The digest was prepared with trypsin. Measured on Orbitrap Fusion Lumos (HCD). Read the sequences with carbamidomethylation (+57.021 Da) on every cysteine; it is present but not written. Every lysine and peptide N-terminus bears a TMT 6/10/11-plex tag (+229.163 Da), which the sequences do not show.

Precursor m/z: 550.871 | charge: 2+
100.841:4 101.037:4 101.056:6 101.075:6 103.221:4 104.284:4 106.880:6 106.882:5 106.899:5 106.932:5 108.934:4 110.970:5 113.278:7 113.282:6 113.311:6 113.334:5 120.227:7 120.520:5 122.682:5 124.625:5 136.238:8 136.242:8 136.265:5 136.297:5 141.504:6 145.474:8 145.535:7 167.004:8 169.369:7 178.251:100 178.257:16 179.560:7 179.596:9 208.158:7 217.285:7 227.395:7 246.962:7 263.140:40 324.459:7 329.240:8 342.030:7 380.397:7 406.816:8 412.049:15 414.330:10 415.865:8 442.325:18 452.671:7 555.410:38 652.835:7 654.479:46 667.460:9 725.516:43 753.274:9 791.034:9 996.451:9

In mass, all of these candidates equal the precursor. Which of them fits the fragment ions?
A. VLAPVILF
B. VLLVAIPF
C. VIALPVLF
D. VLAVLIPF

Candidate B: VLLVAIPF.

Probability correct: 0.99
Explained peaks:
263.140 → y2+ +PF
329.240 → b1+ +V
442.325 → b2+ +L
555.410 → b3+ +L
654.479 → b4+ +V
725.516 → b5+ +A
414.330 → a2+